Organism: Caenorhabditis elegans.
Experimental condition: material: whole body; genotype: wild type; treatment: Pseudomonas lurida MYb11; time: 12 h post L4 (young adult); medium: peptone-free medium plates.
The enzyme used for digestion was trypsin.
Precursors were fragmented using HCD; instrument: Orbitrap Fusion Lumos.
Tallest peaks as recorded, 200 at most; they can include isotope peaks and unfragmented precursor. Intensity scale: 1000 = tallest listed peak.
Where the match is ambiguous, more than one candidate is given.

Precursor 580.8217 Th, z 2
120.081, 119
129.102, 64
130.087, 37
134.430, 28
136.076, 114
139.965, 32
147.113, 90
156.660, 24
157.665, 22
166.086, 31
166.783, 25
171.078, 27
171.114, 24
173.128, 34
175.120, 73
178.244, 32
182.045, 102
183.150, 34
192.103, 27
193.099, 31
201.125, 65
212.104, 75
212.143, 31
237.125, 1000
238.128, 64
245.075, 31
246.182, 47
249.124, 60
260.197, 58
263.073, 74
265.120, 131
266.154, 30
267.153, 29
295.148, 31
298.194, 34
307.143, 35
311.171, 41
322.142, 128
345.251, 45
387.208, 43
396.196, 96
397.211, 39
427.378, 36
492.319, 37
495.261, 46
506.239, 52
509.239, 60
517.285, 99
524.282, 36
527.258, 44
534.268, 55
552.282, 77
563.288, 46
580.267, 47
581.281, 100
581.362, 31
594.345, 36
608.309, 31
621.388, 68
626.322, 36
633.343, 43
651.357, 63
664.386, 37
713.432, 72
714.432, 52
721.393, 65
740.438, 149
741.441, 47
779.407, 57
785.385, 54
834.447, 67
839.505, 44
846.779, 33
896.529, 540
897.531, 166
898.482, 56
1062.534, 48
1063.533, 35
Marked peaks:
y1 +K 147.113
y2 +V 246.182
y3 +V 345.251
y4 +F 492.319
y6 +TF 740.438
y7 +V 839.505
y8 +G 896.529
b2 +TY 265.120
b3 +G 322.142
y1-H2O 129.102
y1-NH3 130.087
a2 237.125
internal VT-CO 173.128
internal VT 201.125
internal TF 249.124
internal TFF 396.196
internal VTFF 495.261
immonium F 120.081
immonium Y 136.076
a2 iso1 238.128
y6 iso1 741.441
y8 iso1 897.531
Best candidate: TYGVTFFVVK (confidence 0.99)
Modifications: none
Molecular formula: C58H85N11O14
Theoretical neutral mass: 1159.6277 Da
Precursor error: +0.9 ppm
Share of listed intensity explained: 55%
Bond coverage: 7 of 9
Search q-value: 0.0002
Species: Caenorhabditis elegans
Precursor neutral mass: 1159.629 Da
Residues whose order the peaks leave open: T1-Y2, T5-F6